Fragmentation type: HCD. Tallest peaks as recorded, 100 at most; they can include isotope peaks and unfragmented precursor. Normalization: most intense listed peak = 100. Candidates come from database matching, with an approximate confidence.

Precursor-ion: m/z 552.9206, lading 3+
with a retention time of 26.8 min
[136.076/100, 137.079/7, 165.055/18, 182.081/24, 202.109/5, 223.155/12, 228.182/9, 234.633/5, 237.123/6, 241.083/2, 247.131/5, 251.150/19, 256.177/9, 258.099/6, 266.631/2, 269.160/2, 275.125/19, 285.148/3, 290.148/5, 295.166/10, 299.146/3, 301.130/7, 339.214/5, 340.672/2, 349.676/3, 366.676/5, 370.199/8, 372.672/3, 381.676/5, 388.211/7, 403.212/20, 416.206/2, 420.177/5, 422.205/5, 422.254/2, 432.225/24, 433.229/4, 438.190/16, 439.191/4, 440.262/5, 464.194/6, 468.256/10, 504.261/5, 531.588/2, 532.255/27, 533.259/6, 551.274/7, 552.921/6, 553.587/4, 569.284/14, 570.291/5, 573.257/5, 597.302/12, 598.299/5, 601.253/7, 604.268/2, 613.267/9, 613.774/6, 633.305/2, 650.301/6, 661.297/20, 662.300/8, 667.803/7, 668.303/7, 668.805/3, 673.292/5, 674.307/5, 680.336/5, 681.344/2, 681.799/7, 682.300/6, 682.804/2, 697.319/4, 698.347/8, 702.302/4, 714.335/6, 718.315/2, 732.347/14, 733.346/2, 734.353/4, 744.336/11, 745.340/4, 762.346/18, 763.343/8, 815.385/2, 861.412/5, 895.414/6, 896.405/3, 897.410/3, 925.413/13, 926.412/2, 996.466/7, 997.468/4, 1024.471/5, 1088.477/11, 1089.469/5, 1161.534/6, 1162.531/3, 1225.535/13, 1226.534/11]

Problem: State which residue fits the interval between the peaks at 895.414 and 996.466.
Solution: Observed 101.052, residue mass 101.048, matched to threonine (T).

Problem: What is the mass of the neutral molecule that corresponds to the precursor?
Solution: From (m/z − 1.00728) × 3 we get 1655.740 Da.

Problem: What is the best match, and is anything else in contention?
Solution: RVM[Oxidation]EETYYHHIY (0.99)

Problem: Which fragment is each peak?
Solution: 136.076 -> immonium Y | 137.079 -> immonium Y isotope | 182.081 -> y1 | 202.109 -> b3^2 | 223.155 -> internal-HI-CO | 228.182 -> a2 | 247.131 -> internal-HH-CO | 251.150 -> internal-HI | 256.177 -> b2 | 266.631 -> b4^2 | 275.125 -> internal-HH | 285.148 -> y4^2 | 295.166 -> y2 | 301.130 -> internal-YH | 339.214 -> b3-CH4SO | 366.676 -> y5^2 | 372.672 -> b6-H2O^2 | 381.676 -> b6^2 | 388.211 -> internal-HHI | 403.212 -> b3 | 432.225 -> y3 | 433.229 -> y3 isotope | 438.190 -> internal-YHH | 439.191 -> internal-YHH isotope | 464.194 -> internal-YYH | 468.256 -> b4-CH4SO | 504.261 -> a4 | 531.588 -> precursor-CH4SO^3 | 532.255 -> b4 | 533.259 -> b4 isotope | 551.274 -> y4-H2O | 552.921 -> precursor^3 | 569.284 -> y4 | 570.291 -> y4 isotope | 597.302 -> b5-CH4SO | 601.253 -> internal-YYHH | 604.268 -> b9-H2O^2 | 613.267 -> b9^2 | 613.774 -> b9^2 isotope | 633.305 -> a5 | 661.297 -> b5 | 662.300 -> b5 isotope | 673.292 -> b10-NH3^2 | 681.799 -> b10^2 | 682.300 -> b10^2 isotope | 682.804 -> b10^2 2nd isotope | 698.347 -> b6-CH4SO | 732.347 -> y5 | 733.346 -> y5 isotope | 734.353 -> a6 | 744.336 -> b6-H2O | 745.340 -> b6-H2O isotope | 762.346 -> b6 | 763.343 -> b6 isotope | 861.412 -> b7-CH4SO | 895.414 -> y6 | 897.410 -> a7 | 925.413 -> b7 | 926.412 -> b7 isotope | 996.466 -> y7 | 997.468 -> y7 isotope | 1024.471 -> b8-CH4SO | 1088.477 -> b8 | 1161.534 -> b9-CH4SO | 1162.531 -> b9-CH4SO isotope | 1225.535 -> b9 | 1226.534 -> b9 isotope

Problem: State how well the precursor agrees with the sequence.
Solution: Expected m/z 552.9207; deviation -0.2 ppm.

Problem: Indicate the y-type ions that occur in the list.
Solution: y1, y2, y3, y4, y5, y6 and y7.

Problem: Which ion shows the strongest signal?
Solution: The peak at m/z 136.076 belongs to immonium Y, i.e. the immonium ion of tyrosine.